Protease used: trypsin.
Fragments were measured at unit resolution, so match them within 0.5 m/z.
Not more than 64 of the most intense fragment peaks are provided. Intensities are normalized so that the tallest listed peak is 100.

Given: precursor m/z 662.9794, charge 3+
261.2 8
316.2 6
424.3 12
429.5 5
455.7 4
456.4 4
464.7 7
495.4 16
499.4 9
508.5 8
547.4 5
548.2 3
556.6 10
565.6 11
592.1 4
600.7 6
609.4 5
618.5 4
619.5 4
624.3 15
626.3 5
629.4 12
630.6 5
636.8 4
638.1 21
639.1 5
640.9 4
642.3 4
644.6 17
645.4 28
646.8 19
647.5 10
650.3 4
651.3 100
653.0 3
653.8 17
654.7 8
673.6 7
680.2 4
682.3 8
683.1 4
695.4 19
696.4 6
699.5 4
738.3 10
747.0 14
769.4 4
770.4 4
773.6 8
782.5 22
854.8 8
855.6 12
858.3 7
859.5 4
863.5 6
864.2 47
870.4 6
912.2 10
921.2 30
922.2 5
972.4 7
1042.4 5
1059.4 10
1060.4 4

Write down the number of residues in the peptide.
Its length is 19 residues.

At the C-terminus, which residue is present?
That is lysine (K).

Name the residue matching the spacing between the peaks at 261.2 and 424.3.
The residue matching the gap of 163.1 is tyrosine (Y), residue mass 163.1.

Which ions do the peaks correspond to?
261.2 y2, 424.3 y3, 495.4 y4, 624.3 y5, 695.4 y6, 858.3 y7, 972.4 y8, 1059.4 y9, 609.4 y11++, 699.5 b7, 464.7 b10++, 508.5 b11++, 565.6 b12++, 646.8 b13++, 747.0 b15++, 782.5 b16++, 864.2 b17++, 921.2 b18++, 499.4 b11-H2O++, 638.1 b13-H2O++, 682.3 b14++ or b7-NH3, 696.4 y6 iso1, 1060.4 y9 iso1

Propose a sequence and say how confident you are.
IRGEGDAASASNYAEAYNK [0.99]